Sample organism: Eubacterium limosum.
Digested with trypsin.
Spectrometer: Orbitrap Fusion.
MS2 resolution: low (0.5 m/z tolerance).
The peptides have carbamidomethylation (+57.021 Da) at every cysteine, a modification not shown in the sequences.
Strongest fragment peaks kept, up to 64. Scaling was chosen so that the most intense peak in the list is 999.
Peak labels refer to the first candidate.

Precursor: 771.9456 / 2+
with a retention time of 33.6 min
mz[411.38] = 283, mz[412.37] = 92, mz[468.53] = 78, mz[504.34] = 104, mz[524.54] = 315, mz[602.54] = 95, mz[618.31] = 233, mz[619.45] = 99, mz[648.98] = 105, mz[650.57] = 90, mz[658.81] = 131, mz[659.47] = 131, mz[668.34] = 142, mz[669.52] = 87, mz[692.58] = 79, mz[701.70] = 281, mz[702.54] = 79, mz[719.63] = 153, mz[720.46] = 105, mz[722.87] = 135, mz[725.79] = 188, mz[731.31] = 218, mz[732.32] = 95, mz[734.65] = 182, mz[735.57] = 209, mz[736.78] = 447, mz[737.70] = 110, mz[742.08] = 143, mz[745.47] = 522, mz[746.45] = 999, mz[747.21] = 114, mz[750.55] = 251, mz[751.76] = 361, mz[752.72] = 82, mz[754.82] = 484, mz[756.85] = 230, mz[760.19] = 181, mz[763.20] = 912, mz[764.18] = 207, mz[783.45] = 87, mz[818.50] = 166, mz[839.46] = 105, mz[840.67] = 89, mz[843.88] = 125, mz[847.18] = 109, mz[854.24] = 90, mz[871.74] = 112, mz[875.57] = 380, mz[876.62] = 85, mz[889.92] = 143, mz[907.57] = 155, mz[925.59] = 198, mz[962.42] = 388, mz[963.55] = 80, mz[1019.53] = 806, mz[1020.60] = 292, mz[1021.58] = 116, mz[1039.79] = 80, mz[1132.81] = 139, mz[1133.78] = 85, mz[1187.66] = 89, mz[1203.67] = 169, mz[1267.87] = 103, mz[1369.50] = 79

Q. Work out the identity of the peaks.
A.
504.34: y4
618.31: y5 +N
731.31: y6 +L
818.50: y7 +S
875.57: y8 +G
962.42: y9 +S
1019.53: y10 +G
1132.81: y11 +I
1203.67: y12 +A
602.54: y12²⁺
411.38: b4
524.54: b5 +I
668.34: b7 +GS
925.59: b10 +GSL
1039.79: b11 +N
1267.87: b13 +DL
907.57: b10-H2O
763.20: p-H2O²⁺
412.37: b4 M+1
619.45: y5 M+1
732.32: y6 M+1
876.62: y8 M+1
963.55: y9 M+1
1020.60: y10 M+1
1133.78: y11 M+1

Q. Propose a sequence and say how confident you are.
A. LIIAIGSGSLNDLTR
Confidence: confident

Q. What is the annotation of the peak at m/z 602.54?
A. The peak at m/z 602.54 is the ion y12²⁺, which here means the last 12 residues (AIGSGSLNDLTR), charge 2+.